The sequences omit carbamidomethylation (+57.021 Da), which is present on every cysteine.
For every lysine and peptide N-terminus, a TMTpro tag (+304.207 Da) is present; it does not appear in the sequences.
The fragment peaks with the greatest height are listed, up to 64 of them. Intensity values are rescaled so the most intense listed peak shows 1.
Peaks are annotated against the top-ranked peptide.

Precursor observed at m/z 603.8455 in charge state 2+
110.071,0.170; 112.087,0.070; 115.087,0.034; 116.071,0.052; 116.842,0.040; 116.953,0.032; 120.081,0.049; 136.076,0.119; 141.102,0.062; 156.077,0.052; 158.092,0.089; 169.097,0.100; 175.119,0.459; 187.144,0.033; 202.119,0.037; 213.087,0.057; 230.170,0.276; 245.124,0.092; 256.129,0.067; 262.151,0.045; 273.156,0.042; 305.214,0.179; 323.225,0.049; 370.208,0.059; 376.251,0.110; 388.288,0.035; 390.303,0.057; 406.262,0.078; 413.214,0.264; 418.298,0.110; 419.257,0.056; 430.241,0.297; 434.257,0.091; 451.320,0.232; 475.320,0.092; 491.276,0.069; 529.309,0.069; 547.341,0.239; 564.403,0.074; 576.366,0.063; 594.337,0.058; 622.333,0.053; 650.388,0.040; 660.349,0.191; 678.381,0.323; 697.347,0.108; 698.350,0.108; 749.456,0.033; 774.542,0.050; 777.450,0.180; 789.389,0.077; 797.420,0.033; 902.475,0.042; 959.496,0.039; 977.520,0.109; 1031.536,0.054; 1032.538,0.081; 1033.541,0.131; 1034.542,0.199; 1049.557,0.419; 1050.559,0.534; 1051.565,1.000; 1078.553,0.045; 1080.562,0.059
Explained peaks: y1+ +R (175.12) | y2+ +S (262.15) | y4+ +PA (430.24) | y5+ +V (529.31) | y6+ +M (660.35) | y7+ +E (789.39) | b1+ +L (418.30) | b2+ +E (547.34) | b3+ +M (678.38) | b4+ +V (777.45) | y1-NH3+ (158.09) | y2-NH3+ (245.12) | y4-NH3+ (413.21) | a1+ (390.30) | a3+ (650.39) | a4+ (749.46) | PAS internal (256.13) | imm. R-NH3 (112.09) | cleaved tag (305.21)
Candidates:
#1 LEMVPASR (0.99)
PTMs: only the fixed ones
Calculated monoisotopic mass: 1205.6763 Da
Precursor error: +0.1 ppm
Bonds covered: 6 of 7
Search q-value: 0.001
Order not shown by the fragments: P5-A6

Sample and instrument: The sample under study is from Homo sapiens. The sample was digested using trypsin. Mass spectrometer Orbitrap Exploris 480, fragmentation HCD.